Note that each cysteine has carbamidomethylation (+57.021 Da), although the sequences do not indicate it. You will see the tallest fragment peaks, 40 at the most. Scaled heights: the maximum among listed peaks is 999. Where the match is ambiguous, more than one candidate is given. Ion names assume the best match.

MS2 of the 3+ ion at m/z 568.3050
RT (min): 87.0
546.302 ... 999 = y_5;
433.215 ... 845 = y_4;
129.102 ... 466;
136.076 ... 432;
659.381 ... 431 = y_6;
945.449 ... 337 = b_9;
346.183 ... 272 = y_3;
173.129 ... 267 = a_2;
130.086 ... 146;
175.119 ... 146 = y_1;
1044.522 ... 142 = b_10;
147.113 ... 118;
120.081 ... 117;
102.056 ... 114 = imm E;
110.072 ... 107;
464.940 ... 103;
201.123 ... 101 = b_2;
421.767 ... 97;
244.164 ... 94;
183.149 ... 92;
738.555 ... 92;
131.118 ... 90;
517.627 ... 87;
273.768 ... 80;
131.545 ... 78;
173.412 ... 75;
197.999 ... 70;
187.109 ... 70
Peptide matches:
1) SLKEISDGDVIISGNR: 90%
PTMs: none
Formula: C71H123N21O27
Monoisotopic mass: 1701.8897 Da
Error: +2.0 ppm
Cleavages seen: 7 of 15
Protein's organism: Mus musculus

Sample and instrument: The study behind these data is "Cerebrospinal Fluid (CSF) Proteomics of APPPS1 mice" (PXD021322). Sample species: Mus musculus. Sample details: material: cerebrospinal fluid; time: adult. For digestion, trypsin was used. MS/MS on Q Exactive, fragmentation by HCD.